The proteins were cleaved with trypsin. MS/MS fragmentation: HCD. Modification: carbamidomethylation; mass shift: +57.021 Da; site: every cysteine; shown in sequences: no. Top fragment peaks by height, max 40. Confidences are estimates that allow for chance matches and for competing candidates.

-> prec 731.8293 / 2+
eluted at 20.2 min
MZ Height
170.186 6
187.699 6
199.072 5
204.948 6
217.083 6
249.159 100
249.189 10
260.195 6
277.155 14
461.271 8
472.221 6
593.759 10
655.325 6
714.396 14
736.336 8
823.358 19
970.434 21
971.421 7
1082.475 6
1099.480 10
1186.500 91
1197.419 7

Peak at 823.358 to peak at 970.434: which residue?
The interval measures 147.076 and matches phenylalanine (F), residue mass 147.068.

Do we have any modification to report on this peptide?
No modifications to list.

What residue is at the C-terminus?
Lysine (K).

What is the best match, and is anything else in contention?
YISEFSCDEGKK [0.99]

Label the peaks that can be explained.
199.072: internal SE-H2O, 217.083: internal SE, 249.159: a2+, 277.155: b2+, 461.271: y4+, 593.759: y10++, 736.336: y6+, 823.358: y7+, 970.434: y8+, 1099.480: y9+, 1186.500: y10+

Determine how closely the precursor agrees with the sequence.
The theoretical m/z is 731.8296, which gives an error of -0.4 ppm.

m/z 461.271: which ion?
m/z 461.271 is y4+: the last 4 residues (EGKK), charge 1+.

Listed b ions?
b2.